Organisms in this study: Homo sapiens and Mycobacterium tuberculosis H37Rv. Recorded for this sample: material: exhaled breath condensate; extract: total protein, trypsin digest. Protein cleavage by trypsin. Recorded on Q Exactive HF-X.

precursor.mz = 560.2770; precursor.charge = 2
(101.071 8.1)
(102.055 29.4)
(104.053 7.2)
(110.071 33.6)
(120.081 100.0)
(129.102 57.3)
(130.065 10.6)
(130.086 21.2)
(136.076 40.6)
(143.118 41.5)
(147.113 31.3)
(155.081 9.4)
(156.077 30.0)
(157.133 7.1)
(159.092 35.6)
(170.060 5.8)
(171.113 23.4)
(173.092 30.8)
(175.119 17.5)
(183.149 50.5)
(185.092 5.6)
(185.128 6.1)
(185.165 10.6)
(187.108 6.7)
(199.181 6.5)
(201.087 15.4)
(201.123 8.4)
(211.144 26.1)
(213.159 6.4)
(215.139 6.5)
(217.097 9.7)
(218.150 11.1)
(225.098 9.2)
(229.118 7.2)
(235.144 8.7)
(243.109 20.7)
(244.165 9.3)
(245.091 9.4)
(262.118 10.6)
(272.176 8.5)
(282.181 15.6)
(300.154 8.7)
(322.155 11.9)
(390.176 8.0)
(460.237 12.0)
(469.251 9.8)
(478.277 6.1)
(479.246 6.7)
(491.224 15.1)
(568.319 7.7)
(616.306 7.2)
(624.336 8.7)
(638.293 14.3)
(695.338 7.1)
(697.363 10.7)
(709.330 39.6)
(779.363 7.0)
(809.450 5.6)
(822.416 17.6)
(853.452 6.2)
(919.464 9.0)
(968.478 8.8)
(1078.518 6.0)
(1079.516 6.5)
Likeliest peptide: AEPLAFTFSH
Probability correct: 99%
Calculated mass: 1118.5397 Da | Bonds covered: 8 of 9 | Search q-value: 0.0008 | Source protein: Apolipoprotein B-100 (APOB, P04114) | Protein's organism: Homo sapiens | Measured neutral mass: 1118.539 Da | Order taken from the database: A1-E2
Fragment ions: 156.077 is y1; 243.109 is y2; 390.176 is y3; 491.224 is y4; 638.293 is y5; 709.330 is y6; 822.416 is y7; 919.464 is y8; 460.237 is y8++; 201.087 is b2; 225.098 is y2-H2O; 173.092 is a2; 282.181 is PLA internal; 102.055 is immonium E; 110.071 is immonium H; 120.081 is immonium F